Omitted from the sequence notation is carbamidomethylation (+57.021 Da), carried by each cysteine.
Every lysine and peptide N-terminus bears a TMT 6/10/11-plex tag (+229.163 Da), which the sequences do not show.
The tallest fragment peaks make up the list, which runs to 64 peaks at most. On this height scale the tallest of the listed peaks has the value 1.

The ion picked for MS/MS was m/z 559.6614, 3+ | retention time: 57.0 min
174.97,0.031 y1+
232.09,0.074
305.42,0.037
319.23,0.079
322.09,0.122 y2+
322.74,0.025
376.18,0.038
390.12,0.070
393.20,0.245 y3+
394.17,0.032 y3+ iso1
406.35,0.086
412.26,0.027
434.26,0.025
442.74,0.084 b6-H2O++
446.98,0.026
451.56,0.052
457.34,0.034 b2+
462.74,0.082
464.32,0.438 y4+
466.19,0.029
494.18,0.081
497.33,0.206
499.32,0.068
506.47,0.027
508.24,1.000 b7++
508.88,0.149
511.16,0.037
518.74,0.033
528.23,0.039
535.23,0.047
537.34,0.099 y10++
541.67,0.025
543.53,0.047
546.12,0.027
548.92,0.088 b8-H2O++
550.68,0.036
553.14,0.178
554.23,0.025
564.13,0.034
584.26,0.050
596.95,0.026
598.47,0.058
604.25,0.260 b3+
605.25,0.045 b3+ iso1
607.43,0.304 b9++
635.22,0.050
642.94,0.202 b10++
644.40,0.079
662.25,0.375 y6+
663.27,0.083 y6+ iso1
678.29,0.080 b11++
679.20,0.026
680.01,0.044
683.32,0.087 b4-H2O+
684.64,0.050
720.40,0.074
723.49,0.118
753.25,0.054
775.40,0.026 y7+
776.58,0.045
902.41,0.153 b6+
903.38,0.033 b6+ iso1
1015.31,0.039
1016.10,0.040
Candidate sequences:
1. NLFPSNLVVAAFR	99%
Modifications: only the fixed ones
Share of listed intensity explained: 61%
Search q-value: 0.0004
Source protein: Neutral amino acid transporter A (SLC1A4, P43007)
Precursor neutral mass: 1675.962 Da
Order not fixed by the main ion series: N1-L2, P4-N6

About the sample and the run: The sample material stems from Homo sapiens. The sample: material: cells (streptavidin-enriched proximity-labeled proteins); genotype: doxycycline-inducible AT1R-APEX overexpression; extract: biotin-streptavidin enrichment; method: TMT multiplexed labeling, Orbitrap. Cleaved with trypsin. Fragmentation type: CID. MS2 resolution: low (0.5 m/z tolerance).